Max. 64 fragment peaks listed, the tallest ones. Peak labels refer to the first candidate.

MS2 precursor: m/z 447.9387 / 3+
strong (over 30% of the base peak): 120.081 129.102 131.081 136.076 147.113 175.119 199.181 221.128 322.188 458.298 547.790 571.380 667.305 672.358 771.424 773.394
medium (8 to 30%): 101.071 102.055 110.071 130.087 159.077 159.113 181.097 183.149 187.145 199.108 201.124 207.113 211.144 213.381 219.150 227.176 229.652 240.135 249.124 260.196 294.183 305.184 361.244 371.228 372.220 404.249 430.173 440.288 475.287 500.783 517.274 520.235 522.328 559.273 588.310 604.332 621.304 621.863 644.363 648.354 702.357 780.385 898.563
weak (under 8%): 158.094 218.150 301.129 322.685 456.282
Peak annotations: {"147.113": "y1 +K", "260.196": "y2 +L", "361.244": "y3 +T", "458.298": "y4 +P", "229.652": "y4^2+", "571.380": "y5 +L", "898.563": "y8 +DLV", "621.863": "y11^2+ +SEK", "559.273": "b5", "672.358": "b6 +L", "771.424": "b7 +V", "129.102": "y1-H2O", "130.087": "y1-NH3", "440.288": "y4-H2O", "159.113": "a2", "644.363": "a6", "456.282": "KDLV internal", "102.055": "immonium E"}
Match: VSEKDLVLPTLK
How sure: almost certain, 99%
Elemental formula: C61H108N14O19; Mass error: +2.0 ppm; Intensity explained: 33%; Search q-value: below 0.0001
Further peaks fit a co-eluting peptide: SAYEHIKPIFEAVSAK/4 at m/z 448.24, with b2 159.077, y2 218.150, y3 305.184, y4 404.249, y5 475.287, y6 604.332

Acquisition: Species: Maribacter sp. MAR_2009_72. Experimental condition: strain: MAR_2009_72 (DSM 29384); material: cells; medium: HaHa_100V with 0.3 g/L casamino acids; treatment: galactose; dose: 2 g/L; time: harvest at OD600 0.25. The protease used was trypsin. The spectra come from Q Exactive HF, and fragmentation was by HCD.